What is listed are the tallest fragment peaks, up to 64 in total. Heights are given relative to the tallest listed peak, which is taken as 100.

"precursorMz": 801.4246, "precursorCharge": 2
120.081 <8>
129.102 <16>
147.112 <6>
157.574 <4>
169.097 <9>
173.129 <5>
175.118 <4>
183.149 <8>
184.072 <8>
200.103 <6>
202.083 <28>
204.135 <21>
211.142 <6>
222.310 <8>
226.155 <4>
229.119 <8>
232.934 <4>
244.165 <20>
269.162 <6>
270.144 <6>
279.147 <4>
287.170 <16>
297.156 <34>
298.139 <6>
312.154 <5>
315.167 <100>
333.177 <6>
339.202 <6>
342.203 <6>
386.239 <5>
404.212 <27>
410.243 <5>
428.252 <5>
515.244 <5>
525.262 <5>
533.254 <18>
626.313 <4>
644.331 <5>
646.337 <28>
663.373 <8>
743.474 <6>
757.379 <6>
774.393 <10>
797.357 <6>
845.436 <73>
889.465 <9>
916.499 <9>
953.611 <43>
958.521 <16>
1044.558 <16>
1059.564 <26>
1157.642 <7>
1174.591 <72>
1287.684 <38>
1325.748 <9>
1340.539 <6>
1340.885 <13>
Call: NSLLDTIAQLEAEGK
Assignment confidence: very high, 99%
Also possible: none
PTMs: none
Calculated mass: 1600.8308 Da
Mass error: +2.4 ppm
Explained intensity: 71%
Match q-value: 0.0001
Precursor neutral mass: 1600.835 Da
Stretches of unproven order: N1-S2
Annotation: y1-H2O = 129.102, y1 = 147.112, b2-H2O = 184.072, internal-AQ = 200.103, b2 = 202.083, y2 = 204.135, internal-LD = 229.119, a3 = 287.170, b3-H2O = 297.156, b3-NH3 = 298.139, b3 = 315.167, y3 = 333.177, internal-LLD = 342.203, y4 = 404.212, b4-H2O = 410.243, b4 = 428.252, y5-H2O = 515.244, b5-H2O = 525.262, y5 = 533.254, b6-H2O = 626.313, b6 = 644.331, y6 = 646.337, y7-NH3 = 757.379, y7 = 774.393, y8 = 845.436, y9 = 958.521, y10 = 1059.564, y11 = 1174.591, y12 = 1287.684

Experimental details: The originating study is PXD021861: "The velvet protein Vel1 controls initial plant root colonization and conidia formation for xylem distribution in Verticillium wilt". The origin of the sample is Verticillium dahliae JR2. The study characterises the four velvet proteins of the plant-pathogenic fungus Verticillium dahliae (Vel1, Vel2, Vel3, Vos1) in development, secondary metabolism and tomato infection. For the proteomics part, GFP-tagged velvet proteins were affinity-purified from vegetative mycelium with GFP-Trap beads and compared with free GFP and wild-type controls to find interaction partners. The sample: strain: JR2; material: mycelium; medium: potato dextrose medium; time: 72 h growth; extract: GFP-Trap affinity pull-down. The protease used was trypsin. The mass spectrometer was Q Exactive HF. Fragment peaks have been charge-reduced to 1+ wherever their charge could be determined.